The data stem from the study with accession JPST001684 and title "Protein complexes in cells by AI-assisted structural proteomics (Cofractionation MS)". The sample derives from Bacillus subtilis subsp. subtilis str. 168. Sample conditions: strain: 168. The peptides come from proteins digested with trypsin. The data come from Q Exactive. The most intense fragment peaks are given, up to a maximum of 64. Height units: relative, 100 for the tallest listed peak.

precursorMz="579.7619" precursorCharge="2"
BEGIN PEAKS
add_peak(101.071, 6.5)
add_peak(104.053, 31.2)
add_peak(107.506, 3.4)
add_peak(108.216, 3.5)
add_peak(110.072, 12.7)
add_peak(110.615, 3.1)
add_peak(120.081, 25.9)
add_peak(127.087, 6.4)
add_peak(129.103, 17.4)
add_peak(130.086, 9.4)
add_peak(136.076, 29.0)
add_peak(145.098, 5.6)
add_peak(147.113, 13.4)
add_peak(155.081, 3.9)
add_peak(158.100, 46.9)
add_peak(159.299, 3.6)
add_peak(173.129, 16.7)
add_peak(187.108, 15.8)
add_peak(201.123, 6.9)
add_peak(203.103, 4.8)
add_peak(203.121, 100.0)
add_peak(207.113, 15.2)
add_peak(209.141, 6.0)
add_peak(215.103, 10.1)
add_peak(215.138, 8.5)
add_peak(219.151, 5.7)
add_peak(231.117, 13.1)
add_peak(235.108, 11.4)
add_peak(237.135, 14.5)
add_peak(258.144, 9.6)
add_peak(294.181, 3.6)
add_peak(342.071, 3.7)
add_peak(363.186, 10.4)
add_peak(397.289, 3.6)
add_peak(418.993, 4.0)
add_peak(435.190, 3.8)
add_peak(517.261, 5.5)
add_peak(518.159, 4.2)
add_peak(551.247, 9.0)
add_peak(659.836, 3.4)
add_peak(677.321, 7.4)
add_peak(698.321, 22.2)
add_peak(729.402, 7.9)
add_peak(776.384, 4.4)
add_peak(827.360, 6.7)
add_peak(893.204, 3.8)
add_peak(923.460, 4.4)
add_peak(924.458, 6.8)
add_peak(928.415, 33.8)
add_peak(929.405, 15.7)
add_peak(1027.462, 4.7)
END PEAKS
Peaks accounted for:
a2: 203.121
y8: 928.415
imm M: 104.053
imm F: 120.081
y6: 698.321
y1-H2O: 129.103
internal VT-CO: 173.129
y1: 147.113
b2: 231.117
y3: 363.186
y2-H2O: 258.144
y1-NH3: 130.086
y5: 551.247
internal VT: 201.123
y7: 827.360
y9: 1027.462
internal TEFG: 435.190
Best candidate: MVTEFGMSEK
Probability: 0.99
Mods: none | Chemical formula: C49H79N11O17S2 | Theoretical neutral mass: 1157.5097 Da | Precursor error: -0.4 ppm | Bond coverage: 7 of 9 | Source protein: ATP-dependent zinc metalloprotease FtsH (ftsH, P37476) | Protein positions: 510-519 | Order taken from the database: G6-M7, S8-E9